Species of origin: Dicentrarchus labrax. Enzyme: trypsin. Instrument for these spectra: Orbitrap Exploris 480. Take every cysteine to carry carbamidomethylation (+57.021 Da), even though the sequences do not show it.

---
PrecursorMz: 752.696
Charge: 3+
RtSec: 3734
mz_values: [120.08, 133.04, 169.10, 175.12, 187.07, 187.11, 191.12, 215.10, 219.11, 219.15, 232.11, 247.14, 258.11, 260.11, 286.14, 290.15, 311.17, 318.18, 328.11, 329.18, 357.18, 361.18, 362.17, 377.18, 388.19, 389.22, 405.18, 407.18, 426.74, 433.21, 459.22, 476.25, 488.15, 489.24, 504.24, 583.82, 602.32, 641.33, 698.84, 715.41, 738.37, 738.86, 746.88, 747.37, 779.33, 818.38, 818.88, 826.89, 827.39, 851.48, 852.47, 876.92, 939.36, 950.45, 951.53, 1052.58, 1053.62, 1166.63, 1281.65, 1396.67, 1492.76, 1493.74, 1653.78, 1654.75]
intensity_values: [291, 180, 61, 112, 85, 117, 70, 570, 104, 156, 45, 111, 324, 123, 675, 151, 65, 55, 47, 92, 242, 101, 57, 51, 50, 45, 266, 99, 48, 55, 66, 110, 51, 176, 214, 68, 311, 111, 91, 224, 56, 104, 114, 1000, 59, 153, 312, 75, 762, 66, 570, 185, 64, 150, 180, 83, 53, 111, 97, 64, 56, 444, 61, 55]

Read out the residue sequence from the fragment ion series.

The precursor ion (m/z 752.696, charge 3+) has a neutral mass of 2255.066 Da.

y series (read from the C-terminus; start 19.018, water plus a proton):
y1 175.12: +156.10 = R
y? 361.18: +186.06 = a gap, perhaps W, or A + D, or E + G
y? 489.24: +128.06 = Q
y? 602.32: +113.08 = L/I
y? 715.41: +113.09 = L/I
y? 852.47: +137.06 = H
y? 951.53: +99.06 = V
y? 1052.58: +101.05 = T
y? 1166.63: +114.05 = N
y? 1281.65: +115.02 = D
y? 1396.67: +115.02 = D
y? 1493.74: +97.07 = P
y? 1653.78: +160.04 = C(+57.02)
Gap between the last y ion and the whole peptide (MH+): 602.29 = a gap of unknown composition

The b series goes from the N-terminus, and its starting value is a proton (1.007):
b2 215.10: +214.09 = a gap, perhaps D + V
b3 286.14: +71.04 = A
b4 357.18: +71.04 = A
b5 504.24: +147.06 = F
b? 1654.75: +1150.51 = a gap of unknown composition

Across the two ladders, b 504.24 to the complement of y 1653.78: 99.06 = V

From these steps alone: <gap 214.09>AAFVCPDDNTVHLLQ<gap 186.06>R. Mass does not tell L from I, so L stands for either.

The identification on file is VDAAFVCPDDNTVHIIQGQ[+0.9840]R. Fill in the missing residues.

214.09 Da is VD, whose residues add up to 214.095.
186.06 Da is GQ[+0.9840], whose residues add up to 186.064.
Total: 2255.064 Da calculated, 2255.066 Da from the precursor.

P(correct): 85%
Lower-ranked matches: VDAAFVCPDDNTVHIIQ[+0.9840]GQR (10%)
Labelled peaks, assuming the first: 120.08 is imm. F | 133.04 is imm. C(cam) | 175.12 is y1 | 187.07 is int(DA) | 187.11 is a2 | 191.12 is int(AF-CO) | 215.10 is b2 | 219.11 is int(AF) | 219.15 is int(FV-CO) | 232.11 is int(VC-CO) | 247.14 is int(FV) | 258.11 is int(DAA) | 260.11 is int(VC) | 286.14 is b3 | 290.15 is int(AAF) | 318.18 is int(AFV) | 328.11 is int(PDD) | 329.18 is a4 | 357.18 is b4 | 361.18 is y3 | 405.18 is int(DAAF) | 407.18 is int(FVC) | 426.74 is y7(2+) | 476.25 is a5 | 488.15 is int(CPDD) | 489.24 is y4 | 504.24 is b5 | 583.82 is y10(2+) | 602.32 is y5 | 641.33 is y11(2+) | 698.84 is y12(2+) | 715.41 is y6 | 738.37 is y13-H2O(2+) | 738.86 is y13-NH3(2+) | 747.37 is y13(2+) | 818.38 is y14-H2O(2+) | 818.88 is b15-H2O(2+) | 827.39 is y14(2+) | 852.47 is y7 | 876.92 is y15(2+) | 950.45 is y16(2+) | 951.53 is y8 | 1052.58 is y9 | 1166.63 is y10 | 1281.65 is y11 | 1396.67 is y12 | 1493.74 is y13 | 1653.78 is y14 | 1654.75 is b15